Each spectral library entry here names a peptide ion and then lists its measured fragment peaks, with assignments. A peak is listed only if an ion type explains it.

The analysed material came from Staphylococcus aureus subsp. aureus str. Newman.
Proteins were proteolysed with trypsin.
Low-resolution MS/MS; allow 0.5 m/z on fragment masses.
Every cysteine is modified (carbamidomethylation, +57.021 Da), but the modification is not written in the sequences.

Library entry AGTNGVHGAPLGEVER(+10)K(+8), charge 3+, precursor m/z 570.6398
321.3 (20%) y2
374.3 (16%) b9-18^2
431.9 (12%) b10^2
450.3 (16%) y3
473.1 (48%) y8^2
537.4 (36%) y10^2
605.9 (100%) y11^2
655.5 (16%) y12^2
678.4 (12%) y5
683.8 (46%) y13^2
686.6 (12%) b15-18^2
735.5 (50%) y6
740.9 (49%) y14^2
765.3 (25%) b9
769.7 (11%) b16-18^2
778.6 (17%) b16^2
819.8 (13%) y16^2
945.6 (15%) y8
Certainty: firm

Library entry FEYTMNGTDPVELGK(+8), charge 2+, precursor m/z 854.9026
277.1 (14%) b2
325.3 (14%) y3
440.2 (13%) b3
454.3 (12%) y4
541.4 (10%) b4
650.5 (53%) y6
654.3 (15%) b5-18
672.4 (10%) b5
708.1 (25%) y13-18^2
716.8 (46%) y13^2
765.5 (37%) y7
786.4 (15%) b6
923.5 (58%) y9
927.5 (10%) b8-17
1037.6 (100%) y10
1041.5 (11%) b9-18
1059.4 (27%) b9
1168.7 (36%) y11
1237.6 (10%) b11-18
1269.7 (34%) y12
1384.6 (14%) b12
1432.8 (15%) y13
1479.8 (12%) b13-18
1497.8 (22%) b13
Certainty: firm